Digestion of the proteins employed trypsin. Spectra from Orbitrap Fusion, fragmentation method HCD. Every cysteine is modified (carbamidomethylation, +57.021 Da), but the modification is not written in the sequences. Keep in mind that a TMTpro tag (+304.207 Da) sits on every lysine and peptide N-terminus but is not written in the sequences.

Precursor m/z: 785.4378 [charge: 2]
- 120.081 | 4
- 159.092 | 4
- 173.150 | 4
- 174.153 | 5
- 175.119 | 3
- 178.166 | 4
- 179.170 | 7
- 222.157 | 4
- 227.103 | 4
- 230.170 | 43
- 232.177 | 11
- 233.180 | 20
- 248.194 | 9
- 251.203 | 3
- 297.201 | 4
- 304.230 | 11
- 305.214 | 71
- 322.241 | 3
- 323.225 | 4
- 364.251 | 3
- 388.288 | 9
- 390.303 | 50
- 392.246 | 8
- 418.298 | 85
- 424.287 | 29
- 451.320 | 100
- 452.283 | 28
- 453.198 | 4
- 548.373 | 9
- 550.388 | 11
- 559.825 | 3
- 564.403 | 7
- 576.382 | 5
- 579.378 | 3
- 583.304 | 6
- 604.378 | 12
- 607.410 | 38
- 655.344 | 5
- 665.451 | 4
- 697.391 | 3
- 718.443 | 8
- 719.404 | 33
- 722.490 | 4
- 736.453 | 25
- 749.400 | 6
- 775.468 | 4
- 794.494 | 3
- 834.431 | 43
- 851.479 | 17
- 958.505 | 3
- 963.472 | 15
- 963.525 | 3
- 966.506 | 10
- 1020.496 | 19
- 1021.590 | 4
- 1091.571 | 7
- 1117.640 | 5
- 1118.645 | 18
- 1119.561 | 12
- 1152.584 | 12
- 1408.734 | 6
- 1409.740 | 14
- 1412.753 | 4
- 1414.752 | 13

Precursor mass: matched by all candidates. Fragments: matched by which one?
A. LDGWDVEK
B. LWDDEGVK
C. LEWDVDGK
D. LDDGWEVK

B, i.e. LWDDEGVK. Matching the b and y ions to the spectrum gives 4 for A, 14 for B, 4 for C and 6 for D.

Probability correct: 90%
Ion assignments:
* 451.320 = y1
* 418.298 = b1
* 305.214 = intact tag
* 390.303 = a1
* 834.431 = b4
* 607.410 = y3
* 719.404 = b3
* 736.453 = y4
* 1020.496 = b6
* 851.479 = y5
* 963.472 = b5
* 1152.584 = y7
* 604.378 = b2
* 1119.561 = b7
* 550.388 = y2
* 966.506 = y6
* 718.443 = y4-H2O
* 1091.571 = a7
* 576.382 = a2
* 159.092 = immonium W